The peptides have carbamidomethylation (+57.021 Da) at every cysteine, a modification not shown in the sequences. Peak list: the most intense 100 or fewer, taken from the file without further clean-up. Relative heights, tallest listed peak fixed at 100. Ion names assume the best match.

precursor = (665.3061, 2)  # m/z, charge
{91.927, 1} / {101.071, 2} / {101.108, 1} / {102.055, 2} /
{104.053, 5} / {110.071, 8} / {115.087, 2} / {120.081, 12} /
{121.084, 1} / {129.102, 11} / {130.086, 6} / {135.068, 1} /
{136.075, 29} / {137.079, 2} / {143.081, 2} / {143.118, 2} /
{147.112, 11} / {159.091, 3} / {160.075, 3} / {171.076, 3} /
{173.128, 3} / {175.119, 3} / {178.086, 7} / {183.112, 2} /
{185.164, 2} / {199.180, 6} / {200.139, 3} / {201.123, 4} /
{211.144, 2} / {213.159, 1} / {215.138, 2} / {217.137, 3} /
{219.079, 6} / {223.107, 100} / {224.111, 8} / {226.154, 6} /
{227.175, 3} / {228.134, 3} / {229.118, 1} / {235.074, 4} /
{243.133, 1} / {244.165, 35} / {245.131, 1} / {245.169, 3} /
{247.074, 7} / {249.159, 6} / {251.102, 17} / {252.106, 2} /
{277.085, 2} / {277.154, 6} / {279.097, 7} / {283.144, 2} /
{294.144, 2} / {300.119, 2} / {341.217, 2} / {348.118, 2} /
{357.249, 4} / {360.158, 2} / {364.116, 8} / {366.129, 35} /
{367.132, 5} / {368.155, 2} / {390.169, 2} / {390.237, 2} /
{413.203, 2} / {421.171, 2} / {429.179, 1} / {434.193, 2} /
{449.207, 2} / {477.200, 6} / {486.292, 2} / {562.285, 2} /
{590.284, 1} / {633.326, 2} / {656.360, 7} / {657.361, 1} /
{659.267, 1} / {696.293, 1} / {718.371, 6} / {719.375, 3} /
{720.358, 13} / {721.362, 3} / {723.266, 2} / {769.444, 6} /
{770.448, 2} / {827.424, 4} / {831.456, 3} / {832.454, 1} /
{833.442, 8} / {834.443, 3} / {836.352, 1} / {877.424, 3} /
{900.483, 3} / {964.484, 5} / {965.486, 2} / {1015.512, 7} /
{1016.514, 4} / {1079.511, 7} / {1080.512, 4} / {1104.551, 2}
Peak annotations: 147.112 = y1 +K; 244.165 = y2 +P; 357.249 = y3 +L; 486.292 = y4 +E; 633.326 = y5 +M[Oxidation]; 720.358 = y6 +S; 833.442 = y7 +L; 964.484 = y8 +M; 1079.511 = y9 +D; 251.102 = b2 +SY; 366.129 = b3 +D; 129.102 = y1-H2O; 130.086 = y1-NH3; 226.154 = y2-H2O; 656.360 = y6-CH4SO; 769.444 = y7-CH4SO; 900.483 = y8-CH4SO; 1015.512 = y9-CH4SO; 348.118 = b3-H2O; 223.107 = a2; 173.128 = internal LS-CO; 183.112 = internal LS-H2O; 201.123 = internal LS; 211.144 = internal LP; 215.138 = internal EL-CO; 217.137 = internal ML-CO; 219.079 = internal DM-CO; 235.074 = internal SM[Oxidation]; 243.133 = internal EL; 245.131 = internal ML; 247.074 = internal DM; 277.085 = internal M[Oxidation]E; 279.097 = internal YD; 360.158 = internal DML; 364.116 = internal SM[Oxidation]E; 390.169 = internal M[Oxidation]EL; 477.200 = internal LSM[Oxidation]E; 101.108 = imm. K; 102.055 = imm. E; 104.053 = imm. M; 136.075 = imm. Y; 137.079 = imm. Y iso1; 224.111 = a2 iso1; 245.169 = y2 iso1; 252.106 = b2 iso1; 367.132 = b3 iso1; 657.361 = y6-CH4SO iso1; 721.362 = y6 iso1; 770.448 = y7-CH4SO iso1; 834.443 = y7 iso1; 965.486 = y8 iso1; 1016.514 = y9-CH4SO iso1; 1080.512 = y9 iso1
Proposed peptides: {"SYDMLSM[Oxidation]ELPK": 0.99}
Mods: oxidation on M7
Molecular formula: C57H92N12O20S2
Theoretical neutral mass: 1328.5992 Da
Mass error: -1.2 ppm
Share of listed intensity explained: 76%
Cleavages seen: 9 of 10

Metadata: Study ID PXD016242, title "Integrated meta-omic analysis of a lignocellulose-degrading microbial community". Conditions of this sample: organism: SEM1b microbial consortium (Ruminiclostridium thermocellum, Coprothermobacter proteolyticus, Methanothermobacter thermautotrophicus and others); material: cells from culture; medium: spruce cellulose medium; time: 13 h. Protein digestion was performed with trypsin. Setup: Q Exactive, HCD.